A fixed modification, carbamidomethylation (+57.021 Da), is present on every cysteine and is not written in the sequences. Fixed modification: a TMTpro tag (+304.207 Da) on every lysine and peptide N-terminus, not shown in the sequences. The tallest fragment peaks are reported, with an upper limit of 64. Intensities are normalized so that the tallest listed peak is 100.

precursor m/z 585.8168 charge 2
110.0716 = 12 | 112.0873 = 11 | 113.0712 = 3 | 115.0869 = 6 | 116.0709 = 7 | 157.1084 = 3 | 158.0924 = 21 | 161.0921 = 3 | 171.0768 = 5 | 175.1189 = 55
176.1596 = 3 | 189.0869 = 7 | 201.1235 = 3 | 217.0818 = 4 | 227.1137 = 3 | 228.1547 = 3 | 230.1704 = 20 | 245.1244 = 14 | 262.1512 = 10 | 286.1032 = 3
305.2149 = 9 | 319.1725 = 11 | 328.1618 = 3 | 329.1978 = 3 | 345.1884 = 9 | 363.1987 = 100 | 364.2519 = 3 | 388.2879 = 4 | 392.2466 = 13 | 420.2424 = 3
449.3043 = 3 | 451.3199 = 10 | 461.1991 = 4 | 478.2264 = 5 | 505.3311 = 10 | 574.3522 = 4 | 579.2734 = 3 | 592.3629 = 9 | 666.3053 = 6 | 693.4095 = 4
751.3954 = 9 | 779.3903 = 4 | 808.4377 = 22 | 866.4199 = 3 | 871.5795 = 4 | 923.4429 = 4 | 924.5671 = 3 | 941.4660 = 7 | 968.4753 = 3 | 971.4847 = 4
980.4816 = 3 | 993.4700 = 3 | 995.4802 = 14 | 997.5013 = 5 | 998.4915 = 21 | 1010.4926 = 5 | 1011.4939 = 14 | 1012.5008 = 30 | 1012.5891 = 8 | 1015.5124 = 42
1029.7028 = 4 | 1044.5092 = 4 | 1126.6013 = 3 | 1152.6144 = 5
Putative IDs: {"SLSTDTSR": "very high"}
Elemental formula: C41[13C]7H84N12[15N]2O19; Backbone bonds with an ion: 7 of 7; Source protein: Testis-expressed protein 2 (TEX2, Q8IWB9); Protein positions: 220-227; Species: Homo sapiens; Neutral mass: 1169.619 Da; Residues whose order the peaks leave open: none
Annotated peaks:
110.0716 = 12 (?) | 112.0873 = 11 (R-NH3 immonium) | 113.0712 = 3 (?) | 115.0869 = 6 (?) | 116.0709 = 7 (?) | 157.1084 = 3 (y_1-H2O) | 158.0924 = 21 (y_1-NH3) | 161.0921 = 3 (internal ST-CO) | 171.0768 = 5 (internal ST-H2O) | 175.1189 = 55 (y_1)
176.1596 = 3 (?) | 189.0869 = 7 (internal ST) | 201.1235 = 3 (internal LS) | 217.0818 = 4 (internal TD) | 227.1137 = 3 (?) | 228.1547 = 3 (?) | 230.1704 = 20 (?) | 245.1244 = 14 (y_2-NH3) | 262.1512 = 10 (y_2) | 286.1032 = 3 (?)
305.2149 = 9 (intact tag) | 319.1725 = 11 (?) | 328.1618 = 3 (?) | 329.1978 = 3 (?) | 345.1884 = 9 (y_3-H2O) | 363.1987 = 100 (y_3) | 364.2519 = 3 (a_1) | 388.2879 = 4 (?) | 392.2466 = 13 (b_1) | 420.2424 = 3 (?)
449.3043 = 3 (?) | 451.3199 = 10 (?) | 461.1991 = 4 (y_4-NH3) | 478.2264 = 5 (y_4) | 505.3311 = 10 (b_2) | 574.3522 = 4 (b_3-H2O) | 579.2734 = 3 (y_5) | 592.3629 = 9 (b_3) | 666.3053 = 6 (y_6) | 693.4095 = 4 (b_4)
751.3954 = 9 (?) | 779.3903 = 4 (y_7) | 808.4377 = 22 (b_5) | 866.4199 = 3 (?) | 871.5795 = 4 (?) | 923.4429 = 4 (?) | 924.5671 = 3 (?) | 941.4660 = 7 (?) | 968.4753 = 3 (?) | 971.4847 = 4 (?)
980.4816 = 3 (?) | 993.4700 = 3 (?) | 995.4802 = 14 (?) | 997.5013 = 5 (?) | 998.4915 = 21 (?) | 1010.4926 = 5 (?) | 1011.4939 = 14 (?) | 1012.5008 = 30 (?) | 1012.5891 = 8 (?) | 1015.5124 = 42 (?)
1029.7028 = 4 (?) | 1044.5092 = 4 (?) | 1126.6013 = 3 (?) | 1152.6144 = 5 (?)

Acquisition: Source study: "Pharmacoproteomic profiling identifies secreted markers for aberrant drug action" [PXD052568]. The sample originates from Homo sapiens. The sample: strain: HepaRG. Proteolytic enzyme: trypsin.